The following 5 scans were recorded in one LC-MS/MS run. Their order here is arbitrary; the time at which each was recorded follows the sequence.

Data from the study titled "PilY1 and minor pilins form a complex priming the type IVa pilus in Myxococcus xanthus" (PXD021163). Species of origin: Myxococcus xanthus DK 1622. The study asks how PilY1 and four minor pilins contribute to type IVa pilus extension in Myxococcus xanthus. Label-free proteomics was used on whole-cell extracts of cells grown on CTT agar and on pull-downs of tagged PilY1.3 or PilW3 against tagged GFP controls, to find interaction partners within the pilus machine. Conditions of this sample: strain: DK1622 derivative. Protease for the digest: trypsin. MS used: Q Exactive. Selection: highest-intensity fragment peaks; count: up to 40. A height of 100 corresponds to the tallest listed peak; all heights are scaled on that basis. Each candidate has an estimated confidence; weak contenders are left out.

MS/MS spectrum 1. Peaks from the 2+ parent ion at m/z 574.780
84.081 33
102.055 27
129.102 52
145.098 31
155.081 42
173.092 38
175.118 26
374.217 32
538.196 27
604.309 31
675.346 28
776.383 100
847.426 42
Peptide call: ATEATATEQAR - very strong
Ions assigned:
102.055: immonium E
145.098: a2
155.081: b2-H2O
173.092: b2
175.118: y1
374.217: y3
604.309: y5
675.346: y6
776.383: y7
847.426: y8
Recorded at 6.8 min

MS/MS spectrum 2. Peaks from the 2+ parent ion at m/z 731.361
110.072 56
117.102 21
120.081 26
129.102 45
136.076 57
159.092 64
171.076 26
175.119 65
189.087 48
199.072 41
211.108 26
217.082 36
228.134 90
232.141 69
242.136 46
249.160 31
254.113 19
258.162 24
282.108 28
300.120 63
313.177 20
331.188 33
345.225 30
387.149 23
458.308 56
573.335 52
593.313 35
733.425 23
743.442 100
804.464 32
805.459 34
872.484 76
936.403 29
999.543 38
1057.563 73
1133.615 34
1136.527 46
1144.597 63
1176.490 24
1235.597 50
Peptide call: DTTSGQEGIDLLGR - very strong
Ions assigned:
175.119: y1
189.087: a2
199.072: b2-H2O
217.082: b2
232.141: y2
300.120: b3-H2O
345.225: y3
387.149: b4-H2O
458.308: y4
573.335: y5
743.442: y7
872.484: y8
1057.563: y10
1144.597: y11
Recorded at 54.5 min

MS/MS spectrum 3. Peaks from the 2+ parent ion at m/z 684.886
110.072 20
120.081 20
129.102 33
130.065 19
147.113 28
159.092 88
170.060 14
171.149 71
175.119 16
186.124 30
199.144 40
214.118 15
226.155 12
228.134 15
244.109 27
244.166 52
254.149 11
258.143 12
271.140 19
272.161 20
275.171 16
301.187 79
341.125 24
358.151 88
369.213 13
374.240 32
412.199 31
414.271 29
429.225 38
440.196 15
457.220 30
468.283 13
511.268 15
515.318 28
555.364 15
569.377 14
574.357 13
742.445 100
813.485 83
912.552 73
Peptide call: WGNVVAPASIVQK - very strong
Ions assigned:
129.102: y1-H2O
147.113: y1
159.092: immonium W
171.149: internal VV-CO
186.124: internal NV-CO
199.144: internal VV
214.118: internal NV
228.134: internal VQ
244.109: b2
254.149: internal ASI-H2O
258.143: y2-NH3
271.140: internal GNV
272.161: internal ASI
275.171: y2
341.125: b3-NH3
358.151: b3
369.213: internal PASI
374.240: y3
429.225: a4
440.196: b4-NH3
457.220: b4
468.283: internal PASIV
574.357: y5
742.445: y7
813.485: y8
912.552: y9
Recorded at 57.3 min

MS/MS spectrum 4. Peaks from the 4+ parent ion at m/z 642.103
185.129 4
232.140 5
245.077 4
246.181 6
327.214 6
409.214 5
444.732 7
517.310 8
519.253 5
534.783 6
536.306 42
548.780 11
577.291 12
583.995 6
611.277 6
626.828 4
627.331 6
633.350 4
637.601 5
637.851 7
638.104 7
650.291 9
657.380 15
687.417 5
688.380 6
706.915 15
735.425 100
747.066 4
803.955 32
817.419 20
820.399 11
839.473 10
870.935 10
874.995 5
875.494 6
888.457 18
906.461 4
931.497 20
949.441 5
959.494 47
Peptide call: GLRPTYEAAHGVIIRDEAVTAAVR - very strong
Ions assigned:
245.077: internal DE
327.214: b3
409.214: b7²⁺
444.732: b8²⁺
517.310: y5
536.306: y15³⁺
548.780: b10²⁺
577.291: b11²⁺
626.828: b12²⁺
627.331: b12²⁺ isotope
637.601: p-H2O⁴⁺
637.851: p-NH3⁴⁺
638.104: p-NH3⁴⁺ isotope
657.380: y12²⁺
687.417: y7
688.380: b6
706.915: y13²⁺
735.425: y14²⁺
747.066: y21³⁺
803.955: y15²⁺
817.419: b7
839.473: y16²⁺
874.995: y17²⁺
875.494: y17²⁺ isotope
888.457: b8
931.497: a9
959.494: b9
Recorded at 50.4 min

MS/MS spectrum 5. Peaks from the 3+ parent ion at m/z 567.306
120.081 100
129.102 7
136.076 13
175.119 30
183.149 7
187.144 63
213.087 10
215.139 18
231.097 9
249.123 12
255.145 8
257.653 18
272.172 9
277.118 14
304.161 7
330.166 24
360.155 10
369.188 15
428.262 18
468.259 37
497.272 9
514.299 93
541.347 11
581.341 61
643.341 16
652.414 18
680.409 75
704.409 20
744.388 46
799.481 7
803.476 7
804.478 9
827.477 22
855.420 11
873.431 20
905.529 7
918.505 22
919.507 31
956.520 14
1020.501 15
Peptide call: RPDVLVFETEPLER - very strong
Ions assigned:
120.081: immonium F
175.119: y1
213.087: internal PD
231.097: internal ET
249.123: internal FE-CO
257.653: y4²⁺
277.118: internal FE
304.161: y2
369.188: b3
468.259: b4
497.272: y4-NH3
514.299: y4
581.341: b5
643.341: y5
652.414: a6
680.409: b6
744.388: y6
799.481: a7
827.477: b7
855.420: y7-H2O
873.431: y7
956.520: b8
1020.501: y8
Recorded at 64.4 min